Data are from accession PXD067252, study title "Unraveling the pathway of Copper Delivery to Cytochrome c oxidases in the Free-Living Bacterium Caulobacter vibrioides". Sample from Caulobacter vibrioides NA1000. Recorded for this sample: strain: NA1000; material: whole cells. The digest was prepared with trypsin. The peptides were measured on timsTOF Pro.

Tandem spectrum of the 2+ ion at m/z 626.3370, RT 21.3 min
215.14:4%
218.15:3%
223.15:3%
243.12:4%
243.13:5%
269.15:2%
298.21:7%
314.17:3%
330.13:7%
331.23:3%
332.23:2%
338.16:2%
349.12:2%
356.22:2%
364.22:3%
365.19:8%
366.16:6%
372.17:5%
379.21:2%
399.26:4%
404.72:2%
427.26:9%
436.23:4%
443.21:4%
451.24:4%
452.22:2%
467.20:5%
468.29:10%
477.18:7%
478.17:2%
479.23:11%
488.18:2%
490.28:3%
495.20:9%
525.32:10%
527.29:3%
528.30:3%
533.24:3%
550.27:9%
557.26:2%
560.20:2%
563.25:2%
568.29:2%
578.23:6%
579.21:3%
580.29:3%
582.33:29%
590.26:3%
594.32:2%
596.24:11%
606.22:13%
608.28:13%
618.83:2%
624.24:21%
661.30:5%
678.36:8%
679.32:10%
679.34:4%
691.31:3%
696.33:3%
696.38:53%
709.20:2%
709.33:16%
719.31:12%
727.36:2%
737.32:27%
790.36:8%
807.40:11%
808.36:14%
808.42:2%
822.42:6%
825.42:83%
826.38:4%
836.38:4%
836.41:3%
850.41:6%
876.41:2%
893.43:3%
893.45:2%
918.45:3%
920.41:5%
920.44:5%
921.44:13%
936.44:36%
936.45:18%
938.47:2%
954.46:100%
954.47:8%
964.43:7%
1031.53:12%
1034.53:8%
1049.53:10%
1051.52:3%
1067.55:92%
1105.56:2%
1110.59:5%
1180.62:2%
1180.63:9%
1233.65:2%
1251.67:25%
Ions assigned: [(218.15, "y2 +AK"), (331.23, "y3 +I"), (468.29, "y4 +H"), (525.32, "y5 +G"), (582.33, "y6 +G"), (696.38, "y7 +N"), (825.42, "y8 +E"), (954.46, "y9 +E"), (1067.55, "y10 +I"), (1180.63, "y11 +L"), (298.21, "b3 +ALI"), (427.26, "b4 +E"), (727.36, "b7 +ENG"), (921.44, "b9 +GH"), (1034.53, "b10 +I"), (1105.56, "b11 +A"), (936.45, "y9-H2O"), (1049.53, "y10-H2O"), (452.22, "b9-H2O++"), (399.26, "a4"), (893.45, "a9"), (1251.67, "p"), (215.14, "int IE-CO"), (243.13, "int IE"), (356.22, "int LIE"), (365.19, "int GGHI"), (366.16, "int NGGH"), (372.17, "int IEE"), (379.21, "int GHIA")]
Assignment: ALIEENGGHIAK [0.99]
PTMs: none; Calculated monoisotopic mass: 1250.6619 Da; Matched intensity: 55%; Backbone bonds with an ion: 11 of 11; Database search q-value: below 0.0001; Protein: Small ribosomal subunit protein bS6 (rpsF, B8GVN6); Position in protein: 28-39; Observed mass: 1250.659 Da; Residues whose order the peaks leave open: none